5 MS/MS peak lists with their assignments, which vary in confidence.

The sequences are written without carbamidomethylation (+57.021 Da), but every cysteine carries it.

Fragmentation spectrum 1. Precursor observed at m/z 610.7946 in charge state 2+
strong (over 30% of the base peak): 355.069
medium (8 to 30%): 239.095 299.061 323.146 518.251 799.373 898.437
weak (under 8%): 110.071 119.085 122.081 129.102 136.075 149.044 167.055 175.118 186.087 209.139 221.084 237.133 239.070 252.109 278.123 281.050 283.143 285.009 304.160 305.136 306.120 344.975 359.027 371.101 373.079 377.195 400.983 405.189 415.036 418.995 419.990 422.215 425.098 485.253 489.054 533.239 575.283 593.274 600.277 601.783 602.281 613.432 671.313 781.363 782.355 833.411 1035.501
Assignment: ANHVQADFYR - 99%
Calculated mass: 1219.5734 Da | Protein's organism: Homo sapiens | Observed mass: 1219.575 Da | Order not shown by the fragments: F8-Y9
Explained peaks:
| m/z | ion |
|---|---|
| 110.071 | Imm-H |
| 136.075 | Imm-Y |
| 175.118 | y1 |
| 186.087 | b2 |
| 305.136 | b3-H2O |
| 306.120 | b3-NH3 |
| 323.146 | b3 |
| 405.189 | b4-NH3 |
| 422.215 | b4 |
| 485.253 | y3 |
| 518.251 | y8(2+) |
| 533.239 | b5-NH3 |
| 575.283 | y9(2+) |
| 600.277 | y4 |
| 601.783 | p-H2O(2+) |
| 602.281 | p-NH3(2+) |
| 671.313 | y5 |
| 781.363 | y6-H2O |
| 782.355 | y6-NH3 |
| 799.373 | y6 |
| 898.437 | y7 |
| 1035.501 | y8 |

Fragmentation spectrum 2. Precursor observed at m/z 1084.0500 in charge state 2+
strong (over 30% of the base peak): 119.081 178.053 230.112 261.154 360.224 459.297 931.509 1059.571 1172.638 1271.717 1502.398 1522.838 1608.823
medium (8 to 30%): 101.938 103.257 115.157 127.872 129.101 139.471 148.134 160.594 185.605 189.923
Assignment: TQGGSQSSYVLQTEELVVNK - 90%
Calculated mass: 2166.0804 Da | Protein's organism: Homo sapiens | Observed mass: 2166.085 Da | Order not shown by the fragments: T1-Q2, G3-Q6, S7-Y9, T13-L16, N19-K20
Explained peaks:
| m/z | ion |
|---|---|
| 129.101 | y1-H2O |
| 230.112 | b2 |
| 261.154 | y2 |
| 360.224 | y3 |
| 459.297 | y4 |
| 931.509 | y8 |
| 1059.571 | y9 |
| 1172.638 | y10 |
| 1271.717 | y11 |
| 1608.823 | y14 |

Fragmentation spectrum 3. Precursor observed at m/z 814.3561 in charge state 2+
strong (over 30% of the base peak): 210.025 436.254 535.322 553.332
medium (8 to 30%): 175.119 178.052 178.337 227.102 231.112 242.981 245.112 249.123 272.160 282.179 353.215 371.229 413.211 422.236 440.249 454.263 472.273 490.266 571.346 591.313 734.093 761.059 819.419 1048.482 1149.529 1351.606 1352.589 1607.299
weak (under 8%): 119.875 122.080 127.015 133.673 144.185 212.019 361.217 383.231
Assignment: EFSDTDNDLTESVR - 99%
Calculated mass: 1626.7009 Da | Protein's organism: Homo sapiens | Observed mass: 1626.698 Da | Order not shown by the fragments: E1-F2, S3-D4, D6-N7, D8-L9, S12-V13
Explained peaks:
| m/z | ion |
|---|---|
| 175.119 | y1 |
| 249.123 | a2 |
| 361.217 | y3 |
| 490.266 | y4 |
| 591.313 | y5 |
| 819.419 | y7 |
| 1048.482 | y9 |
| 1149.529 | y10 |
| 1351.606 | y12 |

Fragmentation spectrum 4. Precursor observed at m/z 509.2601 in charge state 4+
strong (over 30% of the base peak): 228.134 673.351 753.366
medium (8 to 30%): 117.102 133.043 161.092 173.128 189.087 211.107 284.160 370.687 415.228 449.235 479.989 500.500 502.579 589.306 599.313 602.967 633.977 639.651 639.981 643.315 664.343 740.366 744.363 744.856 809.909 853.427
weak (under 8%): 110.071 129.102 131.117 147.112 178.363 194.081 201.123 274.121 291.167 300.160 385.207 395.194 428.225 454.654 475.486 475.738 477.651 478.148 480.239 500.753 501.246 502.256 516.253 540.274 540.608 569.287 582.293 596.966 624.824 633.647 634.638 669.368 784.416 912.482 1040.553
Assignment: VQTSLCPAHQDKLQHGSK - 99%
Calculated mass: 2033.0113 Da | Protein's organism: Homo sapiens | Observed mass: 2033.011 Da | Order not shown by the fragments: V1-Q2, D11-K12, L13-Q14, G16-S17
Explained peaks:
| m/z | ion |
|---|---|
| 110.071 | Imm-H |
| 129.102 | y1-H2O |
| 133.043 | Imm-C(cam) |
| 147.112 | y1 |
| 161.092 | int. TS-CO |
| 173.128 | int. SL-CO |
| 189.087 | int. TS |
| 201.123 | int. SL |
| 211.107 | b2-NH3 |
| 228.134 | b2 |
| 274.121 | int. LC |
| 291.167 | y3 |
| 428.225 | y4 |
| 449.235 | y12(3+) |
| 502.579 | y13(3+) |
| 540.274 | y14(3+) |
| 540.608 | y14(3+) M+1 |
| 569.287 | y15(3+) |
| 589.306 | y10(2+) |
| 602.967 | y16(3+) |
| 624.824 | y11(2+) |
| 664.343 | y12-H2O(2+) |
| 669.368 | y6 |
| 673.351 | y12(2+) |
| 744.363 | y13-H2O(2+) |
| 744.856 | y13-NH3(2+) |
| 753.366 | y13(2+) |
| 809.909 | y14(2+) |
| 853.427 | y15(2+) |
| 912.482 | y8 |
| 1040.553 | y9 |

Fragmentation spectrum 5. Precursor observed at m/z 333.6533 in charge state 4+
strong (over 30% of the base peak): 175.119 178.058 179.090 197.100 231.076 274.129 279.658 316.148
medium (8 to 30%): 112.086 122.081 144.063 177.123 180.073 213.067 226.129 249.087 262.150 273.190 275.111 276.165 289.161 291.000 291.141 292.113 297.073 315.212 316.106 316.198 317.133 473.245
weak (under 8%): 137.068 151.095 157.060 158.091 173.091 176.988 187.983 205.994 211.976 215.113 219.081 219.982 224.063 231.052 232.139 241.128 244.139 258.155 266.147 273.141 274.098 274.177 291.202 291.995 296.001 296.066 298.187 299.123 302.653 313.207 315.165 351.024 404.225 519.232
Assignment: unidentified
Observed mass: 1330.584 Da

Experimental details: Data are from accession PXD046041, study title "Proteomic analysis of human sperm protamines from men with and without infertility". Biological source: Homo sapiens. Digestion protease: trypsin. Tandem mass spectra were obtained on Orbitrap Fusion Lumos.